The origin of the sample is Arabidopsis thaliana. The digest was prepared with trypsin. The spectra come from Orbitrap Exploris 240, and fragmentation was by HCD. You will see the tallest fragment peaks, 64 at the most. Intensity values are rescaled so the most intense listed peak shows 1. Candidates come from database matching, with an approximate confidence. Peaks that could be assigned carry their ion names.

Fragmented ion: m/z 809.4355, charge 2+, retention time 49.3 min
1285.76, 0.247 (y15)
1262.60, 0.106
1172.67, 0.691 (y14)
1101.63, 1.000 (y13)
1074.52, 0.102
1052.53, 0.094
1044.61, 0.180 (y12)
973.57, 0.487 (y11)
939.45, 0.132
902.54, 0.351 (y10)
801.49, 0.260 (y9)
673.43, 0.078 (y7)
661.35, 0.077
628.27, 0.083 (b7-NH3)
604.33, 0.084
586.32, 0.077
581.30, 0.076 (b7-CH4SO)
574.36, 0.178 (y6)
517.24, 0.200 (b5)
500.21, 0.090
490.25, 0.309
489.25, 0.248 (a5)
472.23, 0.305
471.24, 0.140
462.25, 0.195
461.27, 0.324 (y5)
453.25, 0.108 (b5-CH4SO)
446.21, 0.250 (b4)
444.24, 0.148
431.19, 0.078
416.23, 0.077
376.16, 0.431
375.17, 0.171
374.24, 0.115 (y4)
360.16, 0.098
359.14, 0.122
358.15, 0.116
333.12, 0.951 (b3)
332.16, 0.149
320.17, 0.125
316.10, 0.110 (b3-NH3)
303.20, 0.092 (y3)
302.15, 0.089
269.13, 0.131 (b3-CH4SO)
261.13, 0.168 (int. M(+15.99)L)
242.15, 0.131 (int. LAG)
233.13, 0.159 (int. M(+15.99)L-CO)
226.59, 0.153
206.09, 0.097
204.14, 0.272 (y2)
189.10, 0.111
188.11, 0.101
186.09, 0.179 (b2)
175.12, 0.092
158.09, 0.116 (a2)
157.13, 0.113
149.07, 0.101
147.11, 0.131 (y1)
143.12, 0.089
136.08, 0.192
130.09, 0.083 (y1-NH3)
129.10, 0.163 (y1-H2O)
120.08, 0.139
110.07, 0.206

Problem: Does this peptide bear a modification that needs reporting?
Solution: Yes, as follows: oxidation on M3.

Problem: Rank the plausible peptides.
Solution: NAM(+15.99)LAGAATGAVLSAVGK
Confidence in the match: firm, 99%
Not ruled out: nothing close

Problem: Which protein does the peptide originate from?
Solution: Outer envelope pore protein 16-1, chloroplastic (OEP161, Q9ZV24), residues 102 to 119.

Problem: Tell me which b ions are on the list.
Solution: b2, b3, b4 and b5.

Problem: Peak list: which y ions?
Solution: y1, y2, y3, y4, y5, y6, y7, y9, y10, y11, y12, y13, y14 and y15.